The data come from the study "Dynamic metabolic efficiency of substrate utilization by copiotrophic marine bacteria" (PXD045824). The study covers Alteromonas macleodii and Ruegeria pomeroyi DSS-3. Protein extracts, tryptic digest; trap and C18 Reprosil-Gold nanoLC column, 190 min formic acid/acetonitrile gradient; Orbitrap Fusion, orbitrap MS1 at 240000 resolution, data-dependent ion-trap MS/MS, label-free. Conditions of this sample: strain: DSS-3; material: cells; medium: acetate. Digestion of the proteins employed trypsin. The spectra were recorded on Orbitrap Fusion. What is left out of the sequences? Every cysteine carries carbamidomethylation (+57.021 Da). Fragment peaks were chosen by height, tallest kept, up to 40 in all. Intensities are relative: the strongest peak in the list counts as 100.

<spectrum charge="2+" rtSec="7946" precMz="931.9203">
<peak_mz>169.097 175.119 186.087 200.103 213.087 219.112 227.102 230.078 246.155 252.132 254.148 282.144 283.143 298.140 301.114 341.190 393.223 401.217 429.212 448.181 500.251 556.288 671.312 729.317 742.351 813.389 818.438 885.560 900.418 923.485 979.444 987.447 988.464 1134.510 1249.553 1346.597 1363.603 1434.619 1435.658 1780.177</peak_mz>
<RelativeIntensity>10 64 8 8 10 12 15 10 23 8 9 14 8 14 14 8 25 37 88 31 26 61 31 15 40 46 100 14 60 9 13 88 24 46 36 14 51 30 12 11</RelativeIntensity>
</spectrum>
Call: (pyro)-QAVFANDFSSAADYFAR
Estimated confidence: 0.99
Precursor mass error: -0.6 ppm
Bonds covered: 14 of 16
Protein: TPR domain protein (SPO0317, Q5LX99)
Protein's organism: Ruegeria pomeroyi
Measured neutral mass: 1861.826 Da
Peak annotations: 175.119 (y1), 186.087 (int AN), 219.112 (int FA), 230.078 (int ND), 246.155 (y2), 254.148 (a3), 282.144 (b3), 301.114 (int AND), 393.223 (y3), 401.217 (a4), 429.212 (b4), 448.181 (int FAND), 500.251 (b5), 556.288 (y4), 671.312 (y5), 729.317 (b7), 742.351 (y6), 813.389 (y7), 900.418 (y8), 987.447 (y9), 1134.510 (y10), 1249.553 (y11), 1363.603 (y12), 1434.619 (y13)